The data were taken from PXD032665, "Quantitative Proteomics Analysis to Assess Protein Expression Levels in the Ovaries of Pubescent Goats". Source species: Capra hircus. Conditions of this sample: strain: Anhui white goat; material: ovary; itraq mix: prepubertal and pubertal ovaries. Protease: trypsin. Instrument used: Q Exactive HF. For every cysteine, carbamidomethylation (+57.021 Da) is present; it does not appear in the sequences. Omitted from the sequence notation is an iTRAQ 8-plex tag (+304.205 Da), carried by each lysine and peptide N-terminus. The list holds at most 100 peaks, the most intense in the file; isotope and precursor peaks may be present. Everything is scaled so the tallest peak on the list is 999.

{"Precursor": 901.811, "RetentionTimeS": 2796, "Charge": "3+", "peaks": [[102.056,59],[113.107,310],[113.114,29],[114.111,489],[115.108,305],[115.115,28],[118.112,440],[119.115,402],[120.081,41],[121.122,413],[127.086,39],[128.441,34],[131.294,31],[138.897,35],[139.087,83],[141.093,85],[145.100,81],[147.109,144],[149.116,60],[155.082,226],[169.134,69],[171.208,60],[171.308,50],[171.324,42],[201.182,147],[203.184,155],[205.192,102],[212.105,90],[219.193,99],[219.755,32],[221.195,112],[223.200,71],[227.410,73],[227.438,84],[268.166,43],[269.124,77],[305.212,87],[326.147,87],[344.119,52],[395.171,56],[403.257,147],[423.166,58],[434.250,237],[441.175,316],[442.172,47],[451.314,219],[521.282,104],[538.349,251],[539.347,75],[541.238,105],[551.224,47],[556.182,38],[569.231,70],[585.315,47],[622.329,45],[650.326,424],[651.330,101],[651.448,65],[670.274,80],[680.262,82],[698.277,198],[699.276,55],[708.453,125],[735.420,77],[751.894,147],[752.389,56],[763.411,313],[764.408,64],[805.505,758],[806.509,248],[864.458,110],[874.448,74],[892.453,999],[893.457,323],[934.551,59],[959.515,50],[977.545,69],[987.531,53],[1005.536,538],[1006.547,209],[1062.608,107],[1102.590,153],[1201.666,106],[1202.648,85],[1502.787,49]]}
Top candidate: ESELELPVPGGGGDGAEPGLSK
Conf.: 99%
Not ruled out: -
Formula: C103[13C]14H191N29[15N]2O41; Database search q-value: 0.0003; Protein: RNA binding protein fox-1 homolog 2 (RBFOX2, A0A452EJN7); Position in protein: 25-46; Observed mass: 2702.411 Da; Order taken from the database: P9-D14, G15-A16, G19-L20
Interpreted peaks: y1 (451.314), y2 (538.349), y4 (708.453), y5 (805.505), y5 2+ (403.257), y6 (934.551), y8 (1062.608), y14 (1502.787), y14 2+ (751.894), b1 (434.250), b2 (521.282), b3 (650.326), b4 (763.411), b5 (892.453), b6 (1005.536), b7 (1102.590), b8 (1201.666), b5-H2O (874.448), b6-H2O (987.531), a3 (622.329), a4 (735.420), a5 (864.458), a6 (977.545), int PG-CO (127.086), int PG (155.082), int PGL (268.166), int PGGG (269.124), int PGGGG (326.147), imm(E) (102.056), cleaved tag (305.212), reporter (113.107), reporter (113.114), reporter (114.111), reporter (115.108), reporter (115.115), reporter (118.112), reporter (119.115), reporter (121.122), y2 iso1 (539.347), b3 iso1 (651.330), y14 2+ iso1 (752.389), b4 iso1 (764.408), y5 iso1 (806.509), b5 iso1 (893.457), b6 iso1 (1006.547)